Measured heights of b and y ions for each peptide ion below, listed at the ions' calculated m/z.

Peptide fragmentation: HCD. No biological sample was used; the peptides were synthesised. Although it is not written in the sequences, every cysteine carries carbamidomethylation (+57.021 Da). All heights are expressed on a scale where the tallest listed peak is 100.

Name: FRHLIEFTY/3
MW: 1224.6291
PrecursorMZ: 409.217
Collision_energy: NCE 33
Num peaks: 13
182.081 100 y1+
221.121 6 b3++
277.664 22 b4++
283.129 4 y2+
304.177 25 b2+
334.206 21 b5++
398.727 59 b6++
441.236 71 b3+
472.261 6 b7++
554.320 98 b4+
667.404 41 b5+
796.446 88 b6+
943.515 9 b7+

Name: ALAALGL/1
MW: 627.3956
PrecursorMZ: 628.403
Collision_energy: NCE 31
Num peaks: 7
185.128 29 b2+
189.123 9 y2+
256.166 94 b3+
302.207 14 y3+
327.203 100 b4+
440.287 9 b5+
497.308 7 b6+

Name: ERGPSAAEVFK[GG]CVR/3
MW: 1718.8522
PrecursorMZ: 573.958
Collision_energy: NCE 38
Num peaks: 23
175.119 28 y1+
274.187 12 y2+
286.151 8 b2+
299.651 4 b6++
335.169 6 b7++
338.682 3 y4++
343.172 4 b3+
399.691 3 b8++
412.216 13 y5++
434.218 52 y3+
461.750 1 y6++
527.257 13 b5+
597.308 1 y9++
598.294 47 b6+
669.331 57 b7+
676.356 62 y4+
798.374 100 b8+
823.424 85 y5+
897.442 14 b9+
922.493 25 y6+
1044.511 3 b10+
1051.535 9 y7+
1122.572 3 y8+

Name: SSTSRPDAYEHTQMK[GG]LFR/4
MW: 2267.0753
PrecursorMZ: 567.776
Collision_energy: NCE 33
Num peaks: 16
175.071 24 b2+
175.119 15 y1+
322.187 15 y2+
435.271 19 y3+
587.811 11 y8++
652.332 8 y9++
664.995 22 y15+++
677.409 17 y4+
698.662 100 b17+++
727.688 34 y17+++
769.383 7 y11++
808.450 30 y5+
875.422 11 y13++
936.508 29 y6+
1037.556 37 y7+
1174.615 4 y8+

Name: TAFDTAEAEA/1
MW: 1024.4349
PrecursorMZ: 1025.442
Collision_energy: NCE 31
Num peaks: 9
173.092 98 b2+
290.135 7 y3+
320.160 25 b3+
435.187 100 b4+
490.214 18 y5+
536.235 50 b5+
607.272 52 b6+
736.315 47 b7+
807.352 20 b8+

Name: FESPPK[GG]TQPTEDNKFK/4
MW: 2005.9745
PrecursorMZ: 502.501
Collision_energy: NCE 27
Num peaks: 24
147.113 10 y1+
268.663 10 y4++
277.118 64 b2+
294.181 7 y2+
326.177 3 y5++
364.150 15 b3+
400.701 3 b6++
441.222 3 y7++
451.224 2 b7++
483.916 4 y11+++
489.748 100 y8++
516.267 10 y12+++
536.319 7 y4+
548.618 40 y13+++
558.256 5 b5+
577.628 29 y14+++
604.301 15 y10++
651.346 11 y5+
725.370 7 y11++
773.897 55 y12++
780.389 23 y6+
822.423 11 y13++
881.436 13 y7+
978.489 43 y8+